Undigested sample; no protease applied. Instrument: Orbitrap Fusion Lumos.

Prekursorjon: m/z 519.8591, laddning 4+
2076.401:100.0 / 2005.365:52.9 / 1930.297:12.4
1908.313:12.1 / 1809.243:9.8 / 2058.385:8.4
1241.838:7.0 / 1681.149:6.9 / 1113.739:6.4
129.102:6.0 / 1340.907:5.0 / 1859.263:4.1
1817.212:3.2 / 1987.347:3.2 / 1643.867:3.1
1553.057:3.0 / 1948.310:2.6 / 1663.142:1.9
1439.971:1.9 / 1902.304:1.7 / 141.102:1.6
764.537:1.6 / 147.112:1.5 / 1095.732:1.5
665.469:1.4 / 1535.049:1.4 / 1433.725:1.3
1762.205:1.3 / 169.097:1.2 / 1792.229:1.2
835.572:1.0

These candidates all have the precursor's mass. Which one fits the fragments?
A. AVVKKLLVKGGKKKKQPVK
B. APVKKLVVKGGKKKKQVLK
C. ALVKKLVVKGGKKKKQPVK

Option B: APVKKLVVKGGKKKKQVLK. The matched b and y ions number 3 for A, 14 for B and 3 for C.

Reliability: 0.99
Assignments:
y1-H2O+: 129.102
a2+: 141.102
y1+: 147.112
b2+: 169.097
PVKKLV internal: 665.469
b8+: 835.572
y10+: 1113.739
y11+: 1241.838
y12+: 1340.907
y13+: 1439.971
y14+: 1553.057
y15+: 1681.149
y16-NH3+: 1792.229
y16+: 1809.243
b17+: 1817.212
a18+: 1902.304
y17+: 1908.313
b18+: 1930.297
y18+: 2005.365
prec+: 2076.401